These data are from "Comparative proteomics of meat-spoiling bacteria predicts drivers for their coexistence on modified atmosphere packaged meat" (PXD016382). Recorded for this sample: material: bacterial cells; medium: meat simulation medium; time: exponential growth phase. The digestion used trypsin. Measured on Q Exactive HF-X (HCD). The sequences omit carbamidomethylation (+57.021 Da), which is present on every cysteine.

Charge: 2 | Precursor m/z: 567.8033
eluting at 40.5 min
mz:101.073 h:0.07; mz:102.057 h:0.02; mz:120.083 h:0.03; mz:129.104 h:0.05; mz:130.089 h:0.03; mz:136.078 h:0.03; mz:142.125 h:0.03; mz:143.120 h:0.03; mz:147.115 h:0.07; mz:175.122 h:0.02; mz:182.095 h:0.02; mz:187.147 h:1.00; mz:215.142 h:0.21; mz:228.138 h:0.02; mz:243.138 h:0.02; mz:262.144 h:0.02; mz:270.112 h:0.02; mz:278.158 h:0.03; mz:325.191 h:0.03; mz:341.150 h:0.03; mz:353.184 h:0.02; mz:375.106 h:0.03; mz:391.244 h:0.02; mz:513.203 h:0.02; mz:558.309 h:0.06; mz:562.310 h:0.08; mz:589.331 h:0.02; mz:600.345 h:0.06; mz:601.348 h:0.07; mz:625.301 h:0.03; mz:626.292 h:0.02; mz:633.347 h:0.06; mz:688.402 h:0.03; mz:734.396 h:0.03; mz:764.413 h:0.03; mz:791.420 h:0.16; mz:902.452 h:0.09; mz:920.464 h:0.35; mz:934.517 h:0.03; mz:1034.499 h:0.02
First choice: TIEGTAGNLMK - 0.99
Elemental formula: C47H83N13O17S; Precursor mass error: +15.0 ppm; Source protein: Phosphate acyltransferase (plsX, A0A1D2LY31); Protein's organism: Brochothrix thermosphacta; Observed mass: 1133.592 Da
Interpreted peaks:
imm. E	102.057
y1-H2O	129.104
y1-NH3	130.089
y1	147.115
a2	187.147
b2	215.142
NL internal	228.138
IE internal	243.138
y2	278.158
y3	391.244
y5	562.310
y6	633.347
y7	734.396
y8	791.420
y9-H2O	902.452
y9	920.464